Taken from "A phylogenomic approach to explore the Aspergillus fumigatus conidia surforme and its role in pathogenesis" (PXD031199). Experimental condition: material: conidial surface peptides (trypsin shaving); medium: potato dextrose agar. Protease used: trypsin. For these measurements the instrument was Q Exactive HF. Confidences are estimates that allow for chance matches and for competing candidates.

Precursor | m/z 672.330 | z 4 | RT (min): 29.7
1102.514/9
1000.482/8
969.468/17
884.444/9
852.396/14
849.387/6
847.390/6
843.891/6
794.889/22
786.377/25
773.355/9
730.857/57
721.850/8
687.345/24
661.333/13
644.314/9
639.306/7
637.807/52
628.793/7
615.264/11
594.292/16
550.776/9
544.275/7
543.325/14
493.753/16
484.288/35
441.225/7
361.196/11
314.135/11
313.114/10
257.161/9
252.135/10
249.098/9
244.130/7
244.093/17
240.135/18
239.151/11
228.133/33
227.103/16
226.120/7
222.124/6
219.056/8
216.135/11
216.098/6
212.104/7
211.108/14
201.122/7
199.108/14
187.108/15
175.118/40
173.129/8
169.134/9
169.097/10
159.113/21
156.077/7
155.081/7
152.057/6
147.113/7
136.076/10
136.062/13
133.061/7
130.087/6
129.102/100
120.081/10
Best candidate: VQKQPESSVDQSVSSNPVESRNER, almost certain, 99%
Molecular formula: C108H180N36O44
Share of listed intensity explained: 61%
Measured neutral mass: 2685.291 Da
Marked peaks:
- 159.11: SV-CO internal
- 169.10: SV-H2O internal
- 175.12: y(1)
- 187.11: SV internal
- 199.11: PE-CO internal
- 211.11: b(2)-NH3
- 212.10: NP internal
- 216.10: QS internal
- 226.12: QP internal
- 227.10: PE internal
- 228.13: b(2)
- 244.09: DQ internal
- 257.16: QK internal
- 314.14: PES internal
- 484.29: b(4)
- 493.75: y(8)^2
- 550.78: y(9)^2
- 594.29: y(10)^2
- 615.26: PESSVD internal
- 628.79: y(11)-H2O^2
- 637.81: y(11)^2
- 644.31: y(5)-NH3
- 661.33: y(5)
- 687.35: y(12)^2
- 721.85: y(13)-H2O^2
- 730.86: y(13)^2
- 773.36: y(6)-NH3
- 786.38: y(14)-NH3^2
- 794.89: y(14)^2
- 843.89: y(15)-NH3^2
- 852.40: y(15)^2
- 884.44: b(8)
- 969.47: y(8)-NH3